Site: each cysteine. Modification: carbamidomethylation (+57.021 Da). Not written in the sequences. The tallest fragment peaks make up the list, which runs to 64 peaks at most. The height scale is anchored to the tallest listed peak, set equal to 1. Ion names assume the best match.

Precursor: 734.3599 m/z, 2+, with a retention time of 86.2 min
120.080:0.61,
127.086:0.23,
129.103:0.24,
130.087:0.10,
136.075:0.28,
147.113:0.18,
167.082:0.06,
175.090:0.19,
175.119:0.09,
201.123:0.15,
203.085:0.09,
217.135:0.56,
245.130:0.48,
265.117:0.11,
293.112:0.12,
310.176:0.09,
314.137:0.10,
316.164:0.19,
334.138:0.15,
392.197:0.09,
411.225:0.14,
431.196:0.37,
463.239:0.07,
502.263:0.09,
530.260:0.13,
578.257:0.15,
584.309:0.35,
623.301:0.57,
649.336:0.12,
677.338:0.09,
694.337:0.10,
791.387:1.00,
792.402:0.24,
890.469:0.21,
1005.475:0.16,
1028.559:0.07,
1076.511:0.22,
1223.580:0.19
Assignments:
y1: 147.11
y2: 310.18
y3: 411.23
y5: 623.30
y6: 694.34
y7: 791.39
y8: 890.47
y9: 1005.48
y10: 1076.51
y11: 1223.58
b2: 245.13
b3: 392.20
b4: 463.24
b5: 578.26
b6: 677.34
y1-18: 129.10
y1-17: 130.09
y10-17^2: 530.26
a2: 217.14
a6: 649.34
internal TY: 265.12
internal PFA: 316.16
internal FAD: 334.14
immonium F: 120.08
immonium Y: 136.08
Shortlist:
1. FPFADVPAPDTYK (prob. 99%)
Mods: none; Monoisotopic mass: 1466.7082 Da; Error: -2.0 ppm; Bond coverage: 10 of 12; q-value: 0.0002; Source protein: Titin (Ttn, A0A8I5ZUN3); Measured neutral mass: 1466.705 Da

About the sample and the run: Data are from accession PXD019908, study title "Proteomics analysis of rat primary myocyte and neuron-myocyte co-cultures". Origin (species): Rattus norvegicus. The study asks how sympathetic neurons affect cardiomyocyte network dynamics and conduction, using neonatal rat cardiomyocyte monocultures and sympathetic stellate neuron–cardiomyocyte co-cultures. Label-free proteomics compared co-cultures with myocyte monocultures. Only the co-culture runs are in this set. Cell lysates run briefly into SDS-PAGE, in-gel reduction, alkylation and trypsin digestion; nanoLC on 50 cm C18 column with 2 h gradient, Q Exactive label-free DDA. The sample: material: neonatal cardiomyocyte and sympathetic neuron co-culture cells; treatment: co-culture with sympathetic stellate neurons. For digestion, trypsin was used. MS/MS acquired on Q Exactive.